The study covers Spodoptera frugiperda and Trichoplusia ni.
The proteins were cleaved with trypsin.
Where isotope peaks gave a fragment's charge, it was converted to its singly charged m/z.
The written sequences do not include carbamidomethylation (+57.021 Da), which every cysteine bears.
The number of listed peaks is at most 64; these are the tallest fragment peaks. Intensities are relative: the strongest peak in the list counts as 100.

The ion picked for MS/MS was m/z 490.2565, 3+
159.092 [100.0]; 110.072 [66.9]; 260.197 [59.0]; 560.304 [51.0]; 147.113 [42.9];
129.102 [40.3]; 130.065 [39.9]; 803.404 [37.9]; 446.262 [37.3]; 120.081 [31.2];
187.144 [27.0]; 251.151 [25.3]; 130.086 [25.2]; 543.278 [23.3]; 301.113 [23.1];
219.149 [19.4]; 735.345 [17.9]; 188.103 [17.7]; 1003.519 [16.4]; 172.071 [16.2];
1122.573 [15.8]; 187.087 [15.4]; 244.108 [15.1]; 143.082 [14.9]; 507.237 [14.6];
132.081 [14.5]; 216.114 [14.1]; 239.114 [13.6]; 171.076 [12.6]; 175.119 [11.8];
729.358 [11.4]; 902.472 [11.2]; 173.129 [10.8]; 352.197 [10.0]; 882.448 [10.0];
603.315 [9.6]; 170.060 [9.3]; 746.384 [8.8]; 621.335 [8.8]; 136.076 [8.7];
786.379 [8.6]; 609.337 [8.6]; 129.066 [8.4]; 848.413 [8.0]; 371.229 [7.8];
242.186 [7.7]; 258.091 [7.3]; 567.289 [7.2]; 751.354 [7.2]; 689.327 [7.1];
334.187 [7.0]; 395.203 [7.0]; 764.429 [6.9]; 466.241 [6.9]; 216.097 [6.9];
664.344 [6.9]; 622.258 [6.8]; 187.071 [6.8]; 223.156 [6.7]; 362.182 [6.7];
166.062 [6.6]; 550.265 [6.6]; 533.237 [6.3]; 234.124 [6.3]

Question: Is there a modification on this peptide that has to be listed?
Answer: Negative.

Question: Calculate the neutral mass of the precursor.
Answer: 1467.748 Da [(m/z − 1.00728) × 3].

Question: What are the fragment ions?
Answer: 159.092 is imm(W), 110.072 is imm(H), 260.197 is y2, 560.304 is y5, 147.113 is y1, 129.102 is y1-H2O, 803.404 is y7, 446.262 is y4, 251.151 is LH internal, 130.086 is y1-NH3, 543.278 is y5-NH3, 301.113 is NGE internal, 188.103 is a2, 1003.519 is y9, 172.071 is NG internal, 1122.573 is y10-H2O, 244.108 is GW internal, 216.114 is GW-CO internal, 239.114 is HT internal, 729.358 is y6-NH3, 902.472 is y8, 352.197 is TLH internal, 746.384 is y6, 786.379 is y7-NH3, 371.229 is y3-H2O, 242.186 is y2-H2O, 567.289 is b5, 334.187 is TLH-H2O internal, 395.203 is HTVG internal, 466.241 is b4, 216.097 is b2, 187.071 is GE internal, 223.156 is LH-CO internal, 550.265 is b5-NH3

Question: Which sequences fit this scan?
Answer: NTLHTVGWNGELK, 99%

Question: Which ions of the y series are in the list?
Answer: y1, y2, y4, y5, y6, y7, y8 and y9.

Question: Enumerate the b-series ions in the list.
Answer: b2, b4 and b5.

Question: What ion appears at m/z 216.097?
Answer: The ion b2 accounts for m/z 216.097: the first 2 residues (NT), charge 1+.